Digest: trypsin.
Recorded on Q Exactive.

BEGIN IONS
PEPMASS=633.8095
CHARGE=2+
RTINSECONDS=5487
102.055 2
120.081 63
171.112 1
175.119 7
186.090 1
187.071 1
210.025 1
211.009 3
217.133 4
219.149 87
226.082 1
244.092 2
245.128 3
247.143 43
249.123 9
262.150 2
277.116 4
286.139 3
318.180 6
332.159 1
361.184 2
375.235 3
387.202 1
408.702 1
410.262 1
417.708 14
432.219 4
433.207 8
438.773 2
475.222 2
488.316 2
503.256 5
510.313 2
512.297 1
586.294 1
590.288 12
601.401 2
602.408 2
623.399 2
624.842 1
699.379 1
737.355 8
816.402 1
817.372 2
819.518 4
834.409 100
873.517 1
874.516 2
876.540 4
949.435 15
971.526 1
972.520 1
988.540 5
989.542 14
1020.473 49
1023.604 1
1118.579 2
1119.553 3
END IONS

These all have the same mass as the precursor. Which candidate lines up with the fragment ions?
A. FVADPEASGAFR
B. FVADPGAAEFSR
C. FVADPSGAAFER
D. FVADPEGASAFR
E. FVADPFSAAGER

E, namely FVADPFSAAGER.

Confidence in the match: 99%
Peak assignments: [(175.12, "y1"), (361.18, "y3"), (432.22, "y4"), (503.26, "y5"), (590.29, "y6"), (737.36, "y7"), (834.41, "y8"), (417.71, "y8++"), (949.44, "y9"), (475.22, "y9++"), (1020.47, "y10"), (247.14, "b2"), (318.18, "b3"), (433.21, "b4"), (816.40, "y8-H2O"), (408.70, "y8-H2O++"), (219.15, "a2"), (171.11, "internal-VA"), (187.07, "internal-AD"), (217.13, "internal-PF-CO"), (245.13, "internal-PF"), (286.14, "internal-VAD"), (332.16, "internal-PFS"), (102.06, "imm. E"), (120.08, "imm. F")]